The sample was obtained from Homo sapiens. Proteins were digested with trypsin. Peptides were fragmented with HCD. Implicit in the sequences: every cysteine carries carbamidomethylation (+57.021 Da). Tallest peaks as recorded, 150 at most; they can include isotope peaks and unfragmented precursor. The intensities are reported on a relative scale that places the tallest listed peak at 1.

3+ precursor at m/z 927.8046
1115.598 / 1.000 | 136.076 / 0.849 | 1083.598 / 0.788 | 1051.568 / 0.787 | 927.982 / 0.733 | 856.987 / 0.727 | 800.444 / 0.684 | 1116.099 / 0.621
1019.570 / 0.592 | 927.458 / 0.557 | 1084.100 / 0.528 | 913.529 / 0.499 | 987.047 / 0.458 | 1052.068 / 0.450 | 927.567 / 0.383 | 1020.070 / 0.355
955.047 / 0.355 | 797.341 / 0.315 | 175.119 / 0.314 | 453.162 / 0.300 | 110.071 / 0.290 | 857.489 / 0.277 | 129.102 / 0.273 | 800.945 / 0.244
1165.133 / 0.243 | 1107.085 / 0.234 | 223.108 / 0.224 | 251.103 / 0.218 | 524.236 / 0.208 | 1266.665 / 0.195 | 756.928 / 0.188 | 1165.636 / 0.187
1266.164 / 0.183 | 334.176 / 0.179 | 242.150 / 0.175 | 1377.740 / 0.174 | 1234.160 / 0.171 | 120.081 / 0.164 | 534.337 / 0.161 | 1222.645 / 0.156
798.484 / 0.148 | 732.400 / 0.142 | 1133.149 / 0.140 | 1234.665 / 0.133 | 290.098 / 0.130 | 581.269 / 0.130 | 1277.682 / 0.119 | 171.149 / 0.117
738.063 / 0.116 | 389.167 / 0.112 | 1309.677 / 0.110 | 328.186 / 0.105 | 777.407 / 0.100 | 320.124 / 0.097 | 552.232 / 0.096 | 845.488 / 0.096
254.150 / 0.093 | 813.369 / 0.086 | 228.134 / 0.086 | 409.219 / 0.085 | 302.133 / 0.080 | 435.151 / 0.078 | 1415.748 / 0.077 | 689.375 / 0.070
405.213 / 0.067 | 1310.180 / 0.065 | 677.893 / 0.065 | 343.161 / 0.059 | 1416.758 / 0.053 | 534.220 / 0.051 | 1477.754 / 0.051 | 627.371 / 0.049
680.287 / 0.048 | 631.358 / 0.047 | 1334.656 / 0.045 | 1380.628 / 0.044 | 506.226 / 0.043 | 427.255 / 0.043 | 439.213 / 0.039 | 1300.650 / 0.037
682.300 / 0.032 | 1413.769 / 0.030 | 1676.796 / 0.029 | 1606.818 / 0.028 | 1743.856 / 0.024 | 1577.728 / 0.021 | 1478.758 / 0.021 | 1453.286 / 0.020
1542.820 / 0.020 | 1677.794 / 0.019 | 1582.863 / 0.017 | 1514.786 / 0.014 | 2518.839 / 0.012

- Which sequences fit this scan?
  YSSDVQEM(ox)ILSSATADRIPIAVSGVR
Reliability: confident

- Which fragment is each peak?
  immonium Y (136.076), y1 (175.119), a2 (223.108), VQ internal (228.134), b2 (251.103), SSD internal (290.098), SDV internal (302.133), b3-H2O (320.124), DVQ internal (343.161), SSDV internal (389.167), b4-H2O (435.151), b4 (453.162), a5 (524.236), b5-H2O (534.220), y10²⁺ (534.337), b5 (552.232), y12²⁺ (627.371), y13²⁺ (677.893), b6 (680.287), y15²⁺ (756.928), y8 (798.484), y16²⁺ (800.444), y16²⁺ iso1 (800.945), y17²⁺ (856.987), y17²⁺ iso1 (857.489), y18²⁺ (913.529), y19-CH4SO²⁺ (955.047), y19²⁺ (987.047), y20-CH4SO²⁺ (1019.570), y20-CH4SO²⁺ iso1 (1020.070), y20²⁺ (1051.568), y20²⁺ iso1 (1052.068), y21-CH4SO²⁺ (1083.598), y21-CH4SO²⁺ iso1 (1084.100), y21-NH3²⁺ (1107.085), y21²⁺ (1115.598), y21²⁺ iso1 (1116.099), y22²⁺ (1165.133), y22²⁺ iso1 (1165.636), y23²⁺ (1222.645), y24-CH4SO²⁺ (1234.160), y24-CH4SO²⁺ iso1 (1234.665), y24²⁺ (1266.164), y24²⁺ iso1 (1266.665), y25-CH4SO²⁺ (1277.682), y25²⁺ (1309.677), y25²⁺ iso1 (1310.180), y16-NH3 (1582.863)

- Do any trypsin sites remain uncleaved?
  n = 1; after R17.

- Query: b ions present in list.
  b2, b4, b5 and b6.